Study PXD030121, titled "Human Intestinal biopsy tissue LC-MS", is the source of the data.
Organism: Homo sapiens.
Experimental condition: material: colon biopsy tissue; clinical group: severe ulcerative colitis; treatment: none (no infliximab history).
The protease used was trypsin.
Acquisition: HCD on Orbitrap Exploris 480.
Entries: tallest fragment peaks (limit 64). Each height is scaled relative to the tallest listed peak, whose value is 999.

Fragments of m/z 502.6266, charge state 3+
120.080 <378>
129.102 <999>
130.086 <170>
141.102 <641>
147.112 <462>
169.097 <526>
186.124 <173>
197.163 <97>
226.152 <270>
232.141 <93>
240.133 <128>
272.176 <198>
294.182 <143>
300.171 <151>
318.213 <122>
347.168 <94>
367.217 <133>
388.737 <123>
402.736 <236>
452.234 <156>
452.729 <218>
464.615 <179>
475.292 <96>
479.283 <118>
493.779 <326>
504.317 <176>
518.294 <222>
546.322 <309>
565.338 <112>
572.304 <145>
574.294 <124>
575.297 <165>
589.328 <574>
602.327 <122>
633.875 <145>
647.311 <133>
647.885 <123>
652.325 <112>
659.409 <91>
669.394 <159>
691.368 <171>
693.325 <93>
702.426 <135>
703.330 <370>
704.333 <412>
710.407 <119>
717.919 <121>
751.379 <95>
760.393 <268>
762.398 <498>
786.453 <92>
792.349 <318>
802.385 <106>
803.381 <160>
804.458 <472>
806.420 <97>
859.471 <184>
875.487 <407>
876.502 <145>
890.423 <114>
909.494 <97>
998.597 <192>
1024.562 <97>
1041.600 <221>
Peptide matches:
1. APAPKPELIAAEK[Carbamyl]K (prob. 0.90)
Modified residues: carbamylation on K13
Formula: C68H116N18O20
Precursor mass error: -2.2 ppm
Explained intensity: 43%
Bond coverage: 10 of 13
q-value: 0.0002
Protein match: CD2-associated protein (CD2AP, Q9Y5K6)
Protein positions: 347-360
Precursor neutral mass: 1504.858 Da
Residues whose order the peaks leave open: P4-K5, P6-E7, A11-E12
Peaks accounted for:
120.080 <378> ?
129.102 <999> y1-18
130.086 <170> y1-17
141.102 <641> a2
147.112 <462> y1
169.097 <526> b2
186.124 <173> ?
197.163 <97> ?
226.152 <270> ?
232.141 <93> ?
240.133 <128> b3
272.176 <198> ?
294.182 <143> ?
300.171 <151> ?
318.213 <122> y2
347.168 <94> ?
367.217 <133> ?
388.737 <123> ?
402.736 <236> b8^2
452.234 <156> ?
452.729 <218> ?
464.615 <179> ?
475.292 <96> ?
479.283 <118> ?
493.779 <326> ?
504.317 <176> ?
518.294 <222> y4
546.322 <309> ?
565.338 <112> internal-PKPEL
572.304 <145> y5-17
574.294 <124> ?
575.297 <165> ?
589.328 <574> y5
602.327 <122> ?
633.875 <145> y11^2
647.311 <133> ?
647.885 <123> ?
652.325 <112> ?
659.409 <91> ?
669.394 <159> y12^2
691.368 <171> b7
693.325 <93> ?
702.426 <135> y6
703.330 <370> ?
704.333 <412> ?
710.407 <119> ?
717.919 <121> y13^2
751.379 <95> ?
760.393 <268> ?
762.398 <498> ?
786.453 <92> b8-18
792.349 <318> ?
802.385 <106> ?
803.381 <160> ?
804.458 <472> b8
806.420 <97> ?
859.471 <184> ?
875.487 <407> ?
876.502 <145> ?
890.423 <114> ?
909.494 <97> ?
998.597 <192> ?
1024.562 <97> y9-17
1041.600 <221> y9